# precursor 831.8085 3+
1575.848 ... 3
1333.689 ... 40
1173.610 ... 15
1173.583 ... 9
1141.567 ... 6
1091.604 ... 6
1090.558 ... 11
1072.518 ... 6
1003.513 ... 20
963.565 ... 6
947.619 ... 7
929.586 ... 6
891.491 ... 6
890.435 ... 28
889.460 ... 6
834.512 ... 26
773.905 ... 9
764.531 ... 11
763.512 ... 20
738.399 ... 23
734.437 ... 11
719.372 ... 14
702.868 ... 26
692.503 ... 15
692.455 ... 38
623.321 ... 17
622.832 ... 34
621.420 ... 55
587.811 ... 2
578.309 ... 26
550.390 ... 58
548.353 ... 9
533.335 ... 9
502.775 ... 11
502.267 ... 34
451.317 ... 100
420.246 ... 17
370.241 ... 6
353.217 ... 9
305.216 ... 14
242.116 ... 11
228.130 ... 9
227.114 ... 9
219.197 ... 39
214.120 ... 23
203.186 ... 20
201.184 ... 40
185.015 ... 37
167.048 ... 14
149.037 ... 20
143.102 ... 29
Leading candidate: [iTRAQ8plex]-DIGEGNLSTAAAAALAAAAVK[iTRAQ8plex] - firm, 99%
PTMs: an iTRAQ 8-plex tag on the N-terminus and an iTRAQ 8-plex tag on K21 | Explained intensity: 41% | Backbone bonds with an ion: 10 of 20 | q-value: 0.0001 | Taxon: Homo sapiens | Neutral mass: 2492.404 Da | Order taken from the database: I2-N6, L7-S8, T9-A11, L15-A16
Fragment matches: AAA internal = 214.120; b1 = 420.246; y1 = 451.317; y2 = 550.390; y3 = 621.420; y4 = 692.455; y5 = 763.512; b6 = 890.435; y7 = 947.619; b8 = 1090.558; b9-H2O = 1173.610; b11 = 1333.689

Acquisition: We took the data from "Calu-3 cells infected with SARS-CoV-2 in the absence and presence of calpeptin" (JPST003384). Species sampled: Homo sapiens. Experimental condition: strain: Calu-3; material: cells. Protease for the digest: trypsin. The peptides were measured on TripleTOF 5600.